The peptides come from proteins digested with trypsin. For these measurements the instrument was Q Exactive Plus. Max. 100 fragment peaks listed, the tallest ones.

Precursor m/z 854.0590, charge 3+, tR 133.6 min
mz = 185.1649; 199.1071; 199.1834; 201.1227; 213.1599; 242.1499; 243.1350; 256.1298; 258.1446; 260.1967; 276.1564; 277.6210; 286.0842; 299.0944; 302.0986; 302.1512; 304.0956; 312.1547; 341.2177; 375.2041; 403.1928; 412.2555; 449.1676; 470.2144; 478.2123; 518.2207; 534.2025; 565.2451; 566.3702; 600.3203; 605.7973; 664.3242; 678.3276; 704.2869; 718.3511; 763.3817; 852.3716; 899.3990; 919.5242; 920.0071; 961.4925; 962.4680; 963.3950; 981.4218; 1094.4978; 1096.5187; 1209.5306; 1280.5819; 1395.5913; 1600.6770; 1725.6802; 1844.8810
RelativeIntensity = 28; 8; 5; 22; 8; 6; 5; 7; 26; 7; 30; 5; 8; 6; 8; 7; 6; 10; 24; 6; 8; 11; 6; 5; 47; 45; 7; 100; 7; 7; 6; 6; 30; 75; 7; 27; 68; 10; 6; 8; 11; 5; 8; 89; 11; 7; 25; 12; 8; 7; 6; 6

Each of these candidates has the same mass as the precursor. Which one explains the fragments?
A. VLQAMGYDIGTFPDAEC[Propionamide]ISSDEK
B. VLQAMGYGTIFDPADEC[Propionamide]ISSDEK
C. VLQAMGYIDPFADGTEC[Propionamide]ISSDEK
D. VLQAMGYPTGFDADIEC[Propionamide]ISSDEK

VLQAMGYPTGFDADIEC[Propionamide]ISSDEK, labeled D. Tally of matched b and y ions: 12 for A, 12 for B, 12 for C and 17 for D.

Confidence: 90%
Peak annotations:
y5	565.25
y8	981.42
y7	852.37
y4	478.21
int PTGFD	518.22
y6	678.33
y2	276.16
a2	185.16
b7	763.38
y2-H2O	258.14
y10	1209.53
b3	341.22
int IS	201.12
b12	1280.58
b9	961.49
y9	1094.50
b4	412.26
y16^2	899.40
y12	1395.59
int DAD	302.10
int PT	199.11
b2	213.16
y8-H2O	963.40
int EC[Propionamide]-H2O	286.08
b6	600.32
int PTG	256.13
int FDAD	449.17
int EC[Propionamide]	304.10
int LQ	242.15
int IE	243.14